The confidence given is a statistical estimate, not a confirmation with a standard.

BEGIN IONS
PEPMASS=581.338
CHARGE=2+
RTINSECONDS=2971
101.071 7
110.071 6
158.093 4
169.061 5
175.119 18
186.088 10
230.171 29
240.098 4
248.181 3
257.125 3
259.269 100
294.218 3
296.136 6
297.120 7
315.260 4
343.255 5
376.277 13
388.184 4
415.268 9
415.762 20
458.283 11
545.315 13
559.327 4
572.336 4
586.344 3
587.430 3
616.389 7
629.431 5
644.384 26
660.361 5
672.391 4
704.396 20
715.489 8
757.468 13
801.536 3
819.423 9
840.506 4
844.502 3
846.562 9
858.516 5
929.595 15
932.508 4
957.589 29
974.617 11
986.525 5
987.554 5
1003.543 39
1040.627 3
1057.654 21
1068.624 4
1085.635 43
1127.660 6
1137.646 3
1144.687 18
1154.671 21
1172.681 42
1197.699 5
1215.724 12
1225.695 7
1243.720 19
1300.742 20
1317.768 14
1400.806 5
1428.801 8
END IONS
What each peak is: y(1)-17 (158.093); y(1) (175.119); cleaved tag (230.171); a(1) (315.260); b(1) (343.255); y(3)-17 (388.184); b(2) (458.283); b(3) (545.315); prec-18^2 (572.336); a(4) (616.389); b(4) (644.384); y(6) (704.396); b(5) (757.468); y(7) (819.423); b(6)-18 (840.506); b(6) (858.516); b(7) (987.554)
Proposed peptide: (+229.16)-LDSVITER
P(correct): 99%
Elemental formula: C47[13C]4H89N12[15N]O17
Calculated mass: 1160.6604 Da
Intensity explained: 23%
Bonds covered: 7 of 7
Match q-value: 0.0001
Organism: Bacillus subtilis
Precursor neutral mass: 1160.661 Da
Residues the ladder does not order: none

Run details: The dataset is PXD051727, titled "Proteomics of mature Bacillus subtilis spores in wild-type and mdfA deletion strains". Species sampled: Bacillus subtilis PY79. Sample details: strain: PY79; material: mature spores; extract: high pH reversed-phase peptide fraction; fraction: 3. The digesting enzyme was trypsin. MS instrument: Orbitrap Fusion.